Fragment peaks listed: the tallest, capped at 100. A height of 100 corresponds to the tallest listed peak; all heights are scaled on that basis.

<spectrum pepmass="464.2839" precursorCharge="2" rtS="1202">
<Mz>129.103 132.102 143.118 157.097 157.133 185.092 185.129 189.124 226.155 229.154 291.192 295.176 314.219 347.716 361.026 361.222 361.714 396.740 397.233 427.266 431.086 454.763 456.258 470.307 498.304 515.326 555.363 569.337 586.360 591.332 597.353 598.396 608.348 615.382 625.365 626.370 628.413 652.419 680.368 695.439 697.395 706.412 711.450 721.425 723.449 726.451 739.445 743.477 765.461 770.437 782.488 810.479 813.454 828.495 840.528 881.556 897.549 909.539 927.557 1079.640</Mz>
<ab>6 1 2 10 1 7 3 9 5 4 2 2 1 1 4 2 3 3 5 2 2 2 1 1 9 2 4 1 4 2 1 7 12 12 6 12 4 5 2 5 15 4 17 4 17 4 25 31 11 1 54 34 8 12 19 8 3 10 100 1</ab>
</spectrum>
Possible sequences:
1) SPKGKQLAV (99%)
Modified residues: none
Elemental formula: C41H74N12O12
Monoisotopic mass: 926.5549 Da
Intensity explained: 66%
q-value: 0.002
Measured neutral mass: 926.553 Da
Residues whose order the peaks leave open: G4-K5, Q6-L7
Peak identities: 157.097 is a2, 185.092 is b2, 189.124 is y2, 295.176 is b3-H2O, 314.219 is int KGK, 361.222 is b7-H2O++, 361.714 is b7-NH3++, 396.740 is b8-H2O++, 397.233 is b8-NH3++, 427.266 is int GKQL, 470.307 is a5, 498.304 is b5, 608.348 is b6-H2O, 615.382 is y6, 711.450 is a7, 726.451 is y7-NH3, 739.445 is b7, 743.477 is y7, 782.488 is a8, 810.479 is b8, 840.528 is y8, 927.557 is precursor

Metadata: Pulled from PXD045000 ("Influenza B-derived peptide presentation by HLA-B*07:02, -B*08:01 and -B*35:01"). The analysed material came from Homo sapiens. Sample details: strain: C1R.B*07:02; material: B-lymphoblastoid cells; genotype: transfected with HLA-B*07:02; treatment: uninfected; extract: HLA class I peptides immunopurified with W6/32 antibody; fraction: pool 8. No digest: the peptides were measured without adding a protease. Data acquired on Q Exactive.